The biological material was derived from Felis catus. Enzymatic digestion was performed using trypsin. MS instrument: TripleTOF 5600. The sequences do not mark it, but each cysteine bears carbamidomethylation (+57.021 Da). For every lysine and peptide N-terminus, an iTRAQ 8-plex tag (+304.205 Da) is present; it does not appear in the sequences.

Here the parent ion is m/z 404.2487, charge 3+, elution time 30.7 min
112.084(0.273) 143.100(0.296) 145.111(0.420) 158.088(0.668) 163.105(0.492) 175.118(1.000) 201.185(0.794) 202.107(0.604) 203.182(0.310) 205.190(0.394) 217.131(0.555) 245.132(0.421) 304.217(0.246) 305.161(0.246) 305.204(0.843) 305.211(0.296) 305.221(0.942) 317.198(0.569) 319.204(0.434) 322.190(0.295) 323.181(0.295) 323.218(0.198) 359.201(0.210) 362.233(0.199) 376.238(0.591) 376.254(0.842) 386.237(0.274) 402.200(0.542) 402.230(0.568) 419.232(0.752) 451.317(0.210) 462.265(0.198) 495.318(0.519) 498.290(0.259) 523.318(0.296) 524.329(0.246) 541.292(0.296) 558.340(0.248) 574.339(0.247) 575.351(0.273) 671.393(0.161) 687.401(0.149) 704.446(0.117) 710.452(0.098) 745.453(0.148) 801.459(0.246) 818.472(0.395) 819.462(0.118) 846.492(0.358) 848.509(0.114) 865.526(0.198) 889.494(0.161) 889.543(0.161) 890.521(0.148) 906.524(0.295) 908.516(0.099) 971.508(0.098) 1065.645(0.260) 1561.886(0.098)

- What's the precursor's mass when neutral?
  With 1.00728 as the proton mass, (m/z − 1.00728) × 3 = 1209.724 Da.

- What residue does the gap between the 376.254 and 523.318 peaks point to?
  The spacing of 147.064 matches phenylalanine (F), whose residue mass is 147.068.

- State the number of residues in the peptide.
  Peptide length = 7 residues.

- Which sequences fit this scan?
  AFIRPFR
Confidence: firm
Runners-up: none

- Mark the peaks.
  175.118 -> y1, 322.190 -> y2, 419.232 -> y3, 575.351 -> y4, 376.254 -> b1, 523.318 -> b2, 889.543 -> b5, 305.161 -> y2-NH3, 671.393 -> y5-NH3, 818.472 -> y6-NH3, 495.318 -> a2, 305.211 -> tag ion